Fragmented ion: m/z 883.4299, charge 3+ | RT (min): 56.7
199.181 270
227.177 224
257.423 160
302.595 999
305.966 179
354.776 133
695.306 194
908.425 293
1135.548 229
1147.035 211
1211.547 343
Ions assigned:
- 695.306: y6
- 908.425: y8
- 1135.548: y11
- 1147.035: y21²⁺
- 1211.547: y22²⁺
- 227.177: b2
- 199.181: a2
Candidate: LLEGEEQRLC(cam)EGVGAVNVC(cam)VSSSR, 0.60
Measured neutral mass: 2647.268 Da

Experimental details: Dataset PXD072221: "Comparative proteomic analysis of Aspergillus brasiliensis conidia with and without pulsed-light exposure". The material is from Aspergillus brasiliensis CBS 101740. Shotgun proteomics compared Aspergillus brasiliensis conidia exposed to a high-fluence pulsed-light treatment (xenon lamp) with untreated conidia, to assess molecular alterations such as oxidative damage. Four biological replicates per condition, label-free. Experimental condition: strain: CBS 101740; material: conidia; treatment: untreated control; dose: 0 J/cm2. The digest was prepared with trypsin. The experiment used Q Exactive HF as its mass spectrometer.